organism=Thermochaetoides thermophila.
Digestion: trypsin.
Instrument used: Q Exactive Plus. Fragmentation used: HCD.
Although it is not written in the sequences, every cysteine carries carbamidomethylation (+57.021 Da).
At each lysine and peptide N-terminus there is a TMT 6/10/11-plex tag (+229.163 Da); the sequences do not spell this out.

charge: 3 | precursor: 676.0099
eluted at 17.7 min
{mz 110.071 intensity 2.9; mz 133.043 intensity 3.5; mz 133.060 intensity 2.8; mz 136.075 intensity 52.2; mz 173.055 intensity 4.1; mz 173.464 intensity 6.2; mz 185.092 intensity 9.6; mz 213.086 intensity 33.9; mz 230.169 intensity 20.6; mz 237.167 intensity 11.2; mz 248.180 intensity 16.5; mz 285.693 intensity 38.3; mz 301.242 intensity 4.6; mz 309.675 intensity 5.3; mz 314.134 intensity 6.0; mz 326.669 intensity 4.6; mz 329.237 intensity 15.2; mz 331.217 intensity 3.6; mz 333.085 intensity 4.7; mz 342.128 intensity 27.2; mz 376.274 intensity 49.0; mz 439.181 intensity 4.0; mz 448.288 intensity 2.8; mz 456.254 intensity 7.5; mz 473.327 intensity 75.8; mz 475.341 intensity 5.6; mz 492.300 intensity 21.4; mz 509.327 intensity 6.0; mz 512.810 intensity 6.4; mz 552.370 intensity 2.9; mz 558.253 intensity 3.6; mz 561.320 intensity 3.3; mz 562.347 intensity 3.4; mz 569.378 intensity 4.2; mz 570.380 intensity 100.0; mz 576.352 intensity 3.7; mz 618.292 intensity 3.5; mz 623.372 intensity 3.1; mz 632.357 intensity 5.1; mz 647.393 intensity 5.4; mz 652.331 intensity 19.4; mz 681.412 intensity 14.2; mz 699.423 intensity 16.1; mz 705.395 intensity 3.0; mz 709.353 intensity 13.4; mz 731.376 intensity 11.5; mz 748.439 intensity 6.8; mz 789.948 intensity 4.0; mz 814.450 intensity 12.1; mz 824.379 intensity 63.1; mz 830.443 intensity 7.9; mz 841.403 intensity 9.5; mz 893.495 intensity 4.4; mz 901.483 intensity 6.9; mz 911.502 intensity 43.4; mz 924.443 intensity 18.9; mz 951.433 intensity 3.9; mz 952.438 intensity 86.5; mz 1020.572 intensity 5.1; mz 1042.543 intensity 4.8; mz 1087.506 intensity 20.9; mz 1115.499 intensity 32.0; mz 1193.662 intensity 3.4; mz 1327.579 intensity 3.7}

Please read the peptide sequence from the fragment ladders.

For precursor m/z 676.0099 and charge 3+: neutral mass 2025.008 Da.

y ions, from the C-terminus, starting at water plus a proton (19.018):
y1 376.274: +357.256 = K(+229.16)
y2 473.327: +97.053 = P
y3 570.380: +97.053 = P
y4 699.423: +129.043 = E
y5 814.450: +115.027 = D
y6 911.502: +97.052 = P
The whole peptide (MH+) lies 1114.51 above the last y ion, matching a gap that this step does not resolve

Here is the b series, read from the N-terminus and starting from a proton (1.007):
b1 329.237: +328.230 = V with the terminal +229.16
b2 492.300: +163.063 = Y
b3 652.331: +160.031 = C(+57.02)
b4 709.353: +57.022 = G
b5 824.379: +115.026 = D
b6 952.438: +128.059 = Q
b7 1115.499: +163.061 = Y
b9 1327.579: +212.080 = a gap that may be D + P (this step gives no order)

The sequence assigned to this spectrum is VYCGDQYPDEPPK, and its computed mass is 2024.992 Da.

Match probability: 90%
Assignments: imm. C(cam) at 133.043; imm. Y at 136.075; GD internal at 173.055; PD-CO internal at 185.092; PD internal at 213.086; intact tag at 230.169; y2(2+) at 237.167; y3(2+) at 285.693; a1 at 301.242; b1 at 329.237; CGD internal at 333.085; PDE internal at 342.128; y1 at 376.274; PDEP internal at 439.181; y6(2+) at 456.254; y2 at 473.327; b2 at 492.300; y3-H2O at 552.370; y3 at 570.380; b3 at 652.331; y4-H2O at 681.412; y4 at 699.423; b4 at 709.353; y5 at 814.450; b5 at 824.379; y6-H2O at 893.495; y6 at 911.502; a6 at 924.443; b6 at 952.438; a7 at 1087.506; b7 at 1115.499; b9 at 1327.579